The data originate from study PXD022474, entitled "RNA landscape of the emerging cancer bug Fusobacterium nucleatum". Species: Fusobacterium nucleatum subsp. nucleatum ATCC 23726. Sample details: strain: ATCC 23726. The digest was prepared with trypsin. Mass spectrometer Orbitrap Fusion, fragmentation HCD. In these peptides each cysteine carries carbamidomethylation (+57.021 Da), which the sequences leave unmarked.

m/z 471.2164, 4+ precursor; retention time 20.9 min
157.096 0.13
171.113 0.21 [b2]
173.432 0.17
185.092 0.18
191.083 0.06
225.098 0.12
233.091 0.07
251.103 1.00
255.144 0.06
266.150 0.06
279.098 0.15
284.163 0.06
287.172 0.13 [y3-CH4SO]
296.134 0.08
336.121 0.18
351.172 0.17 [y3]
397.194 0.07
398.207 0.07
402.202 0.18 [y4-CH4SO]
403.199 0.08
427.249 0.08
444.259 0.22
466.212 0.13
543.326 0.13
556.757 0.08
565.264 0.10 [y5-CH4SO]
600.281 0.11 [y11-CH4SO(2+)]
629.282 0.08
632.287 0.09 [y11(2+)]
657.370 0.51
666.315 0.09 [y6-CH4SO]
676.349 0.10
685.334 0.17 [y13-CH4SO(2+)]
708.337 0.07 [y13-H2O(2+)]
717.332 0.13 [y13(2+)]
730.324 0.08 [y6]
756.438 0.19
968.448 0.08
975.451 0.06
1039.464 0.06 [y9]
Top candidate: AVDYGLSHATHTYN(deam)GM(ox)K
Probability correct: 70%
Alternative assignments: something else (confidence 30%)